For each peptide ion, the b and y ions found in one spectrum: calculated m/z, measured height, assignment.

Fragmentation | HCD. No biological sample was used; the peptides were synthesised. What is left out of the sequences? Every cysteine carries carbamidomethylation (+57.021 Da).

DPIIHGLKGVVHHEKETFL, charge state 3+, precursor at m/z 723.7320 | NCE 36
326.171 = 1000 = b3
213.087 = 650 = b2
279.170 = 370 = y2
132.102 = 180 = y1
439.255 = 160 = b4
576.314 = 100 = b5
903.457 = 100 = y7
637.356 = 90 = y5
865.970 = 90 = y15^2
633.336 = 80 = b6
452.232 = 70 = y7^2
520.762 = 60 = y8^2
766.398 = 60 = y6
746.420 = 50 = b7
797.441 = 50 = y14^2
1040.516 = 50 = y8
922.513 = 40 = y16^2
380.218 = 20 = y3
570.296 = 20 = y9^2
633.870 = 20 = b12^2
702.399 = 20 = b13^2
712.388 = 20 = y12^2
766.920 = 20 = b14^2
931.536 = 20 = b9
1030.604 = 20 = b10
1129.673 = 20 = b11
466.272 = 10 = b9^2
509.261 = 10 = y4
768.930 = 10 = y13^2
830.968 = 10 = b15^2
874.515 = 10 = b8
1295.674 = 10 = y11

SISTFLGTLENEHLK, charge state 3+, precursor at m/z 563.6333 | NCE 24
744.888 = 1000 = y13^2
201.123 = 310 = b2
1040.537 = 250 = y9
650.848 = 140 = y11^2
577.314 = 100 = y10^2
701.372 = 100 = y12^2
769.384 = 90 = y6
882.468 = 70 = y7
983.516 = 70 = y8
1153.621 = 70 = y10
520.772 = 60 = y9^2
640.341 = 50 = y5
147.113 = 30 = y1
288.155 = 30 = b3
260.197 = 20 = y2
397.256 = 20 = y3
492.261 = 20 = y8^2
441.738 = 10 = y7^2
526.298 = 10 = y4

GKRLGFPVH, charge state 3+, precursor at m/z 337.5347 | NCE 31
156.077 = 1000 = y1
352.198 = 200 = y3
255.145 = 120 = y2
659.399 = 120 = b6
512.330 = 100 = b5
176.603 = 90 = y3^2
378.729 = 90 = b7^2
342.225 = 60 = b3
330.203 = 50 = b6^2
413.240 = 40 = y7^2
256.669 = 30 = b5^2
455.309 = 30 = b4
171.616 = 20 = b3^2
186.124 = 20 = b2
477.288 = 20 = y8^2
499.266 = 20 = y4
228.158 = 10 = b4^2
556.288 = 10 = y5

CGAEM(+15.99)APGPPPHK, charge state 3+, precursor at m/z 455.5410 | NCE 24
365.206 = 1000 = y7^2
729.404 = 800 = y7
636.212 = 510 = b6
565.174 = 460 = b5
575.330 = 430 = y5
632.352 = 420 = y6
288.169 = 200 = y5^2
478.277 = 200 = y4
418.139 = 190 = b4
790.286 = 130 = b8
602.793 = 110 = y12^2
147.113 = 100 = y1
574.282 = 100 = y11^2
289.096 = 80 = b3
381.224 = 80 = y3
400.724 = 70 = y8^2
218.059 = 60 = b2
538.763 = 60 = y10^2
474.242 = 50 = y9^2
609.755 = 50 = b12^2
800.441 = 50 = y8
284.172 = 30 = y2

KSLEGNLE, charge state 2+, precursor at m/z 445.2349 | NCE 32
148.060 = 1000 = y1
629.325 = 550 = b6
261.145 = 250 = y2
458.261 = 180 = b4
742.409 = 160 = b7
515.282 = 130 = b5
329.218 = 120 = b3

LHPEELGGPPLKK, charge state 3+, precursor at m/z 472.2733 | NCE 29
582.835 = 1000 = y11^2
251.150 = 700 = b2
696.440 = 430 = y7
606.288 = 280 = b5
485.345 = 230 = y4
582.397 = 190 = y5
291.702 = 140 = y5^2
938.567 = 140 = y9
639.419 = 120 = y6
833.415 = 120 = b8
809.524 = 110 = y8
348.724 = 100 = y7^2
147.113 = 80 = y1
1067.609 = 70 = y10
275.208 = 60 = y2
320.213 = 60 = y6^2
534.308 = 40 = y10^2
405.266 = 30 = y8^2
477.246 = 30 = b4
651.364 = 30 = y12^2
719.372 = 30 = b6
303.648 = 20 = b5^2
388.701 = 20 = b7^2
776.394 = 20 = b7
360.190 = 10 = b6^2

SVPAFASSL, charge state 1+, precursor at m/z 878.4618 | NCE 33
692.361 = 1000 = y7
524.271 = 187 = y5
355.198 = 147 = b4
284.160 = 120 = b3
219.134 = 107 = y2
187.108 = 93 = b2
306.166 = 93 = y3
502.266 = 67 = b5
573.303 = 40 = b6
132.102 = 27 = y1
595.309 = 27 = y6

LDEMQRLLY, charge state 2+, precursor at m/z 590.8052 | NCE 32
952.492 = 1000 = y7
1067.519 = 870 = y8
886.445 = 740 = b7
229.118 = 710 = b2
823.449 = 690 = y6
773.361 = 640 = b6
182.081 = 580 = y1
692.409 = 540 = y5
387.184 = 480 = b6^2
999.529 = 370 = b8
358.161 = 270 = b3
564.350 = 220 = y4
295.165 = 180 = y2
443.726 = 110 = b7^2